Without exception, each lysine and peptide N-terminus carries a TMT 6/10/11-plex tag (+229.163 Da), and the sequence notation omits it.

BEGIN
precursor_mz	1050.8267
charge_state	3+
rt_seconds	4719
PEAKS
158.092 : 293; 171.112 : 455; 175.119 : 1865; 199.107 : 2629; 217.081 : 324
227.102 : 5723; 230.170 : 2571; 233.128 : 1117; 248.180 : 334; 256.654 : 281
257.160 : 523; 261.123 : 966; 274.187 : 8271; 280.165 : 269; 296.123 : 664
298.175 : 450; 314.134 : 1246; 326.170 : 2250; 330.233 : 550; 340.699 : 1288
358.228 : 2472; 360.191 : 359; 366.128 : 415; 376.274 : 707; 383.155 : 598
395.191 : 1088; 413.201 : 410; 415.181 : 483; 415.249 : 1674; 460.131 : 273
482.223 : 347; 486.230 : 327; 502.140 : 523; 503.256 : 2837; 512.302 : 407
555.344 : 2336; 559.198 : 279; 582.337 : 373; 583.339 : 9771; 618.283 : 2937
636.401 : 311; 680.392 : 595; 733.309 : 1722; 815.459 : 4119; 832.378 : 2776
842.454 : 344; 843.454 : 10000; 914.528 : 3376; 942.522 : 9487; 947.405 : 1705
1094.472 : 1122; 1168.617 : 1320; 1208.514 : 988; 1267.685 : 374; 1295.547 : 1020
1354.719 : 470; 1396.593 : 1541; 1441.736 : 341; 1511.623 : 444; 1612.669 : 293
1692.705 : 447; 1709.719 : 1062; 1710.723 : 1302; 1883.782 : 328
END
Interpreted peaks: 843.454 b6 | 583.339 b4 | 942.522 b7 | 274.187 y2 | 227.102 PE internal | 815.459 a6 | 914.528 a7 | 618.283 y5 | 503.256 y4 | 832.378 y7 | 199.107 PT internal | 230.170 tag ion | 358.228 b1 | 555.344 a4 | 326.170 VPE internal | 175.119 y1 | 733.309 y6 | 947.405 y8 | 415.249 b2 | 1396.593 y12 | 1168.617 b9 | 1710.723 y15 13C | 314.134 PTD internal | 1094.472 y9 | 233.128 PY-CO internal | 1709.719 y15 | 1295.547 y11 | 1208.514 y10 | 261.123 PY internal | 296.123 PTD-H2O internal | 680.392 b5 | 330.233 a1 | 257.160 y2-NH3 | 415.181 PTDT internal | 1354.719 b11 | 171.112 PT-CO internal | 1692.705 y15-NH3 | 1511.623 y13 | 413.201 PEVS internal | 512.302 b3 | 1267.685 b10 | 360.191 PYV internal | 1441.736 b12 | 1883.782 y17 | 486.230 y4-NH3 | 217.081 TD internal | 1612.669 y14 | 158.092 y1-NH3 | 460.131 DDND internal
Proposed sequence: QGPAPYVPEVSSPTDTSNFDVDDNDVR, 0.99
Mods: only the fixed ones
Formula: C132[13C]4H205N34[15N]O51
Precursor mass error: -1.4 ppm
Explained intensity: 93%
Backbone bonds with an ion: 24 of 26
Taxon: Drosophila melanogaster
Precursor neutral mass: 3149.458 Da
Order not fixed by the main ion series: P8-E9, N24-D25

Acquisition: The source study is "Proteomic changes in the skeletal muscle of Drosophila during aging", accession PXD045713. Sampled organism(s): Drosophila melanogaster. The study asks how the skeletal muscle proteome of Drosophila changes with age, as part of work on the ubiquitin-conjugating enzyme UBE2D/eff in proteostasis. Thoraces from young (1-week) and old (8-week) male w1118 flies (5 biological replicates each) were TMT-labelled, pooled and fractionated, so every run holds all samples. Experimental condition: run type: fraction series; strain: w1118; material: thorax (skeletal muscle), male; mixed conditions: age 1 week and 8 weeks; fraction: 1. Enzyme used for proteolysis: trypsin. Mass spectrometer Orbitrap Fusion, fragmentation HCD.